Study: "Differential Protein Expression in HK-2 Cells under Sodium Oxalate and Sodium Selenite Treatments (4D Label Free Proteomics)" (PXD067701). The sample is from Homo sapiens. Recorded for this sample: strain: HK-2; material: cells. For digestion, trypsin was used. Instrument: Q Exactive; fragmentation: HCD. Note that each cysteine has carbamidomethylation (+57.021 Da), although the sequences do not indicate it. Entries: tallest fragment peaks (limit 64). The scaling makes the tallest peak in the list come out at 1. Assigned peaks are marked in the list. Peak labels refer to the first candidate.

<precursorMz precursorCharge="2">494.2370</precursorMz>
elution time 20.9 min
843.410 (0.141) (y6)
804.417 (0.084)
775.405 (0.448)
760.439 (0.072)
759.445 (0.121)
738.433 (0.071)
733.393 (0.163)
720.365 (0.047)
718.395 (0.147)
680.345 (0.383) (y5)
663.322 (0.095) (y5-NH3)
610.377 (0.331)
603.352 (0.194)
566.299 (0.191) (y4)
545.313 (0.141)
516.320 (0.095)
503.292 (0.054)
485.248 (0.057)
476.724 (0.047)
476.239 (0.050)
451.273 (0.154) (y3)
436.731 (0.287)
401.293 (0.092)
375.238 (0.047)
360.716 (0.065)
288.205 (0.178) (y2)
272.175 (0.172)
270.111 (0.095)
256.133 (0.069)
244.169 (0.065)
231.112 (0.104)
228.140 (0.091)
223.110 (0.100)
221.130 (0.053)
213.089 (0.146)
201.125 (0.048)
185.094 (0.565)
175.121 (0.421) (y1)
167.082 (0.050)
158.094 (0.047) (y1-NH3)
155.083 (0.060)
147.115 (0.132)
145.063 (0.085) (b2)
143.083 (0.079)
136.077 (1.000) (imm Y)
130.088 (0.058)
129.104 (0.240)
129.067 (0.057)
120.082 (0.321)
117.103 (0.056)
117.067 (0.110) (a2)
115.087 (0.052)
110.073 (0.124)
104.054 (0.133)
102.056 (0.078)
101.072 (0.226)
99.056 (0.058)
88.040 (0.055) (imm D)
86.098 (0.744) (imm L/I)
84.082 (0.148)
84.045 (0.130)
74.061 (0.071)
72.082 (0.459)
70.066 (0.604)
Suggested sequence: GSYNDYLR, very strong
Molecular formula: C43H62N12O15 | Theoretical neutral mass: 986.4458 Da | Precursor mass error: +13.8 ppm | Cleavages seen: 6 of 7 | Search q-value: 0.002 | Protein match: RNA-binding protein 14 (RBM14, Q96PK6) | Neutral mass: 986.459 Da | Termini: one end was not made by the enzyme